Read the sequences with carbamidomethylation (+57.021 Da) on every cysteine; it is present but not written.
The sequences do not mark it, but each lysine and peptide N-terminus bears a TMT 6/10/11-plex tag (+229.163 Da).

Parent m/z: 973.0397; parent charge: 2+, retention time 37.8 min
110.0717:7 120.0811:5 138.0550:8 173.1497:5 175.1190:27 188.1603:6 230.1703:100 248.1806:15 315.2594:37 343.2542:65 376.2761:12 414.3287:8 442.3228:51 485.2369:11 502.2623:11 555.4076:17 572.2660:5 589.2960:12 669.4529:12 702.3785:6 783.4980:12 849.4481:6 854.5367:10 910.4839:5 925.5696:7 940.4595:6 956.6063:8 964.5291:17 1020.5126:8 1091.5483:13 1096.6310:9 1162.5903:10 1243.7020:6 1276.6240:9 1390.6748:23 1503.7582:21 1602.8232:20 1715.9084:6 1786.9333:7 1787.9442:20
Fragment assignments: [(175.1190, "y1"), (502.2623, "y4"), (589.2960, "y5"), (702.3785, "y6"), (849.4481, "y7"), (1020.5126, "y9"), (1091.5483, "y10"), (1162.5903, "y11"), (1276.6240, "y12"), (1390.6748, "y13"), (1503.7582, "y14"), (1602.8232, "y15"), (343.2542, "b1"), (442.3228, "b2"), (555.4076, "b3"), (669.4529, "b4"), (783.4980, "b5"), (854.5367, "b6"), (925.5696, "b7"), (1096.6310, "b9"), (1243.7020, "b10"), (485.2369, "y4-17"), (572.2660, "y5-17"), (315.2594, "a1"), (414.3287, "a2"), (964.5291, "precursor-17(2+)"), (120.0811, "immonium F"), (230.1703, "tag ion")]
Top candidate: IVINNAAGNFISPTER (near certain, 99%)
Chemical formula: C83[13C]4H142N23[15N]O26
Calculated mass: 1944.0632 Da
Precursor error: +0.9 ppm
Intensity explained: 84%
Backbone bonds with an ion: 12 of 15
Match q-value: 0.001
Protein match: 2,4-dienoyl-CoA reductase [(3E)-enoyl-CoA-producing], mitochondrial (DECR1, Q16698)
Protein's organism: Homo sapiens
Neutral mass: 1944.065 Da
Residues the ladder does not order: G8-N9, P13-E15

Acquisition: The origin of the sample is Homo sapiens. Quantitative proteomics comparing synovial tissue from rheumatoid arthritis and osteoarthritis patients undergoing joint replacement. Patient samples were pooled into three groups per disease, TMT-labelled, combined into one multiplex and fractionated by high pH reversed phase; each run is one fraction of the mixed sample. Experimental condition: run type: fraction series; material: synovial tissue; mixed groups: rheumatoid arthritis pools and osteoarthritis pools; extract: high pH reversed-phase peptide fraction. Enzymatic digestion was performed using trypsin. Spectra from Q Exactive, fragmentation method HCD.